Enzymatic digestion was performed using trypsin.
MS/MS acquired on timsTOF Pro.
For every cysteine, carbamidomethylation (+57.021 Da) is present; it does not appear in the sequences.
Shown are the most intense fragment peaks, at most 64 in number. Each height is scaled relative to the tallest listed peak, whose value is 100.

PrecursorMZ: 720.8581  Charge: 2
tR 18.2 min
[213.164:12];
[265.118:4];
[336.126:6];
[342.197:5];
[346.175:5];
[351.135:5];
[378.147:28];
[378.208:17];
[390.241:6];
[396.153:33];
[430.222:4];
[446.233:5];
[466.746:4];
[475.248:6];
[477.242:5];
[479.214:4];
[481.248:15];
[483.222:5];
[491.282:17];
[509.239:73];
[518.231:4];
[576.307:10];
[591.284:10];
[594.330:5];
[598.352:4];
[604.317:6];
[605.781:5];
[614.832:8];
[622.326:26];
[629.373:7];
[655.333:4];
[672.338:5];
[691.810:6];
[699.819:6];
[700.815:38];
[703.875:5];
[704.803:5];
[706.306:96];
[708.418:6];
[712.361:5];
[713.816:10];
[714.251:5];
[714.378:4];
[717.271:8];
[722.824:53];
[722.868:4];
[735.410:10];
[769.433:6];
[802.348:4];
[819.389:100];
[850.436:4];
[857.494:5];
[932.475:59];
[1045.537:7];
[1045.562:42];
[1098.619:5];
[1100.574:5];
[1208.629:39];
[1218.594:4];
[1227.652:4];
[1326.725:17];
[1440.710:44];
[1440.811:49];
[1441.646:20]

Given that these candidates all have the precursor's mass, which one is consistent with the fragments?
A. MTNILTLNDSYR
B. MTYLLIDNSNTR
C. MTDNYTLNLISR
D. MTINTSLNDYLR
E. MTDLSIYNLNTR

B, that is, MTYLLIDNSNTR.

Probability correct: 0.99
Interpreted peaks: internal TY (265.12); b3-H2O (378.15); internal YLL (390.24); b3 (396.15); y8^2 (466.75); y4 (477.24); a4 (481.25); internal TYLL (491.28); b4 (509.24); y5 (591.28); a5 (594.33); b5-H2O (604.32); b5 (622.33); y11^2 (655.33); y6 (706.31); b6 (735.41); y7 (819.39); b7 (850.44); y8 (932.48); y9 (1045.56); y10 (1208.63); prec (1440.71)